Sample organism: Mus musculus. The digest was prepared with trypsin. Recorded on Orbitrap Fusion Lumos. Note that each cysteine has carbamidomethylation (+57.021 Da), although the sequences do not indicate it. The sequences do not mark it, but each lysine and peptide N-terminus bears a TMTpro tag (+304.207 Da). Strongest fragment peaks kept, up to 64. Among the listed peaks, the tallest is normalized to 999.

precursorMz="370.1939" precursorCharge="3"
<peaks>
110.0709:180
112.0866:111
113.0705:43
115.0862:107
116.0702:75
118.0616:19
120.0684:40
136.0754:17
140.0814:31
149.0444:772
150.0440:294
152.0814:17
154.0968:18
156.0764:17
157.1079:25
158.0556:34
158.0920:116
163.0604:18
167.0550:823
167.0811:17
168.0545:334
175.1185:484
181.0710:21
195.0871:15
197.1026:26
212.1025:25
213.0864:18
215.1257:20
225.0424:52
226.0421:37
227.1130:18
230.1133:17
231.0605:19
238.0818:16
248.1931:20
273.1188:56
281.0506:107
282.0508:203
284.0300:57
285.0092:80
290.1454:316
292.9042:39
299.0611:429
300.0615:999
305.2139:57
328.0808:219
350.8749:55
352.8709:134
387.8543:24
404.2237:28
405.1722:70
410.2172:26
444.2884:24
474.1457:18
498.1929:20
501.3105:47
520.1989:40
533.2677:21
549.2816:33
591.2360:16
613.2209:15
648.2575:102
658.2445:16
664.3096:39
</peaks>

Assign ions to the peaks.
175.12 y1 +R
290.15 y2 +D
405.17 y3 +D
520.20 y4 +D
591.24 y5 +A
648.26 y6 +G
410.22 b5²⁺
157.11 y1-H2O
158.09 y1-NH3
273.12 y2-NH3
501.31 b2-NH3
112.09 R-NH3 immonium
305.21 whole tag

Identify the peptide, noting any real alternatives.
- RGADDDR | high, 99%

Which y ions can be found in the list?
y1, y2, y3, y4, y5 and y6.

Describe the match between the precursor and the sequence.
Calculated m/z 370.1937 implies an error of +0.5 ppm.

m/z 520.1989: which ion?
The peak at m/z 520.1989 is y4: the last 4 residues (DDDR), charge 1+.